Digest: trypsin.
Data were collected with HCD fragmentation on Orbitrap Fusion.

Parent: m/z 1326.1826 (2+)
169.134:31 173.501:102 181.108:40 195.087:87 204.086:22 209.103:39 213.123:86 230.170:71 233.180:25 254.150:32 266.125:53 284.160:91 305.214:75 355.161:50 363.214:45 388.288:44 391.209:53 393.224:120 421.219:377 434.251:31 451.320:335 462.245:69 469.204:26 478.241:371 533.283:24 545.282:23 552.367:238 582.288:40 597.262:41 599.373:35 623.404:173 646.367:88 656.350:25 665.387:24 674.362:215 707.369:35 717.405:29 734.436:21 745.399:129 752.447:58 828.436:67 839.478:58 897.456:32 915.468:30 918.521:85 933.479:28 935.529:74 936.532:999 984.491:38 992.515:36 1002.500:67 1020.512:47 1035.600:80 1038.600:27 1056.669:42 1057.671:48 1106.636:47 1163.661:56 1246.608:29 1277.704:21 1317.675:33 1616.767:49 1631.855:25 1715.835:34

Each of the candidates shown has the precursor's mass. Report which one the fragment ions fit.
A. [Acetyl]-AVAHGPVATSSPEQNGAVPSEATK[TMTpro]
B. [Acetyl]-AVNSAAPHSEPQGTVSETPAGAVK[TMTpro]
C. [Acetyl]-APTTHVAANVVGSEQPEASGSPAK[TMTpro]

Choice A ([Acetyl]-AVAHGPVATSSPEQNGAVPSEATK[TMTpro]). Series b and y, matched ions: 22 for A, 3 for B and 1 for C.

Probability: 0.99
Peak assignments: 181.108 [AH-CO internal], 195.087 [HG internal], 209.103 [AH internal], 213.123 [b2], 254.150 [GPV internal], 266.125 [AHG internal], 284.160 [b3], 305.214 [intact tag], 355.161 [PEQ internal], 391.209 [HGPV internal], 393.224 [a4], 421.219 [b4], 451.320 [y1], 469.204 [PEQN internal], 478.241 [b5], 552.367 [y2], 597.262 [PEQNGA internal], 623.404 [y3], 646.367 [a7], 656.350 [b7-H2O], 674.362 [b7], 717.405 [a8], 734.436 [y4-H2O], 745.399 [b8], 752.447 [y4], 828.436 [b9-H2O], 839.478 [y5], 915.468 [b10-H2O], 918.521 [y6-H2O], 933.479 [b10], 936.532 [y6], 992.515 [a11], 1002.500 [b11-H2O], 1020.512 [b11], 1035.600 [y7], 1106.636 [y8], 1163.661 [y9], 1246.608 [b13], 1277.704 [y10], 1317.675 [precursor-NH3^2], 1616.767 [b17], 1631.855 [y13], 1715.835 [b18]